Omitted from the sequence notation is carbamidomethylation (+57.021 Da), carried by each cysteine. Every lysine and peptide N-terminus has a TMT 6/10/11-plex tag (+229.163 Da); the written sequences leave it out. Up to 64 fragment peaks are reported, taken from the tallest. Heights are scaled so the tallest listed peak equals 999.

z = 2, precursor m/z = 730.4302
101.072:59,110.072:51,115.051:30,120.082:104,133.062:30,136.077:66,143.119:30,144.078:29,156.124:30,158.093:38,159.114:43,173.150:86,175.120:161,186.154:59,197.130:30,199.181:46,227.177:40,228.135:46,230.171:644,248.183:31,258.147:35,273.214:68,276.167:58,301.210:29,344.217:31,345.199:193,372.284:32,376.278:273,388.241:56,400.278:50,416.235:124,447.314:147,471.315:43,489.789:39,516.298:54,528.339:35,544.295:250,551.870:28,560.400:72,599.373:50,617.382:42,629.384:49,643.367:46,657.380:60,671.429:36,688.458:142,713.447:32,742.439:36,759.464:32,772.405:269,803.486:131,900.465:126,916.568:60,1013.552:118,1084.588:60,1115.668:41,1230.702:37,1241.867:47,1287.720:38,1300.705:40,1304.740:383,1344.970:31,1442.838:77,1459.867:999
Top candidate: DAQIDQLAK
Assignment confidence: 0.99
PTMs: only the fixed ones; Elemental formula: C58[13C]8H112N14[15N]2O20; Error: +0.7 ppm; Backbone bonds with an ion: 8 of 8; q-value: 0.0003; Precursor neutral mass: 1458.846 Da; Order not fixed by the main ion series: none
Fragment ions:
  376.28 y(1)
  447.31 y(2)
  560.40 y(3)
  688.46 y(4)
  803.49 y(5)
  916.57 y(6)
  1115.67 y(8)
  345.20 b(1)
  416.24 b(2)
  544.30 b(3)
  657.38 b(4)
  772.41 b(5)
  900.47 b(6)
  1013.55 b(7)
  1084.59 b(8)
  671.43 y(4)-NH3
  388.24 a(2)
  516.30 a(3)
  629.38 a(4)
  1459.87 p
  101.07 Imm-Q
  230.17 tag ion

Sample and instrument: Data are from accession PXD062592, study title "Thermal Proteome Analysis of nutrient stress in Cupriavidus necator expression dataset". The sample derives from Cupriavidus necator H16. The sample: strain: H16; material: cells. Protease for the digest: trypsin. Instrument | Q Exactive. Fragments with a clear isotope pattern were recalculated as singly charged ions.